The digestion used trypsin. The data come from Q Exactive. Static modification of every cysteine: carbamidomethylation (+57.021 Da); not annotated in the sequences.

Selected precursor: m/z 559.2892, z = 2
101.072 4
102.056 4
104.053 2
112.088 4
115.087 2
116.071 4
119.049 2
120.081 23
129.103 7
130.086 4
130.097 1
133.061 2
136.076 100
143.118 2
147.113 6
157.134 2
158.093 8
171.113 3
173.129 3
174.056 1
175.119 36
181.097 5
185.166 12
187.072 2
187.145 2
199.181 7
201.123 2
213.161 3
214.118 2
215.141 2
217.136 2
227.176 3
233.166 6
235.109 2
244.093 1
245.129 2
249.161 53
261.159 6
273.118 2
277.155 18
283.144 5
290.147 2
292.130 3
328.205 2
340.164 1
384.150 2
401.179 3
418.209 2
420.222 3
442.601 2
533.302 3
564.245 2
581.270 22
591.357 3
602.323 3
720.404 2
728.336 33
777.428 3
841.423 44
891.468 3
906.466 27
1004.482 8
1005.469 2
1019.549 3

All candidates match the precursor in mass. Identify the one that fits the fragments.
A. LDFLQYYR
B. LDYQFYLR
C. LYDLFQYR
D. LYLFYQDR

LYLFYQDR, labeled D. b and y ion matches: 2 for A, 2 for B, 4 for C and 8 for D.

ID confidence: secure, 99%
Explained peaks: 136.076 imm(Y), 249.161 a2, 841.423 y6, 175.119 y1, 728.336 y5, 120.081 imm(F), 581.270 y4, 277.155 b2, 158.093 y1-NH3, 1004.482 y7, 233.166 internal LF-CO, 261.159 internal LF, 112.088 imm(R-NH3), 101.072 imm(Q), 292.130 internal YQ, 401.179 y3-NH3, 290.147 y2, 418.209 y3, 564.245 y4-NH3, 273.118 y2-NH3, 244.093 internal QD